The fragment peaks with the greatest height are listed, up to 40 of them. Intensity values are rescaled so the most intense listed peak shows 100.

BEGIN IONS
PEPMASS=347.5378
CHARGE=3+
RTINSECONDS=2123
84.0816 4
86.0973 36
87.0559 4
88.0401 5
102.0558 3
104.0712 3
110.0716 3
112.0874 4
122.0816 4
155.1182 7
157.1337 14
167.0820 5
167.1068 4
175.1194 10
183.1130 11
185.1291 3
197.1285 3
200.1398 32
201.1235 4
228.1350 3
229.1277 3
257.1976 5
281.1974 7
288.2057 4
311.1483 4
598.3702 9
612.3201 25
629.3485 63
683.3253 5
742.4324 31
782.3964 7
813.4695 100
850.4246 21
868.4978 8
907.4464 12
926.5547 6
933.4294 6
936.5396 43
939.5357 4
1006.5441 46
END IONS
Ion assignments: y7 813.47 | y5 629.35 | imm(L/I) 86.10 | a2 200.14 | y6 742.43 | y5-NH3 612.32 | int(IA-CO) 157.13 | y1 175.12 | y8 926.55 | imm(R-NH3) 112.09 | a1 87.06 | int(IA) 185.13 | b2 228.14
Proposed sequence: NIALPNRSR (prob. 98%)
Chemical formula: C43H77N17O13 | Explained intensity: 58% | Bond coverage: 5 of 8 | Taxon: Homo sapiens | Neutral mass: 1039.592 Da | Stretches of unproven order: P5-S8

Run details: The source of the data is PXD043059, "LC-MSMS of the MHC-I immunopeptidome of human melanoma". The origin of the sample is Homo sapiens. Sample conditions: extract: MHC class I immunoprecipitated peptides. The analysis was done without digesting the sample with a protease. The instrument was orbitrap.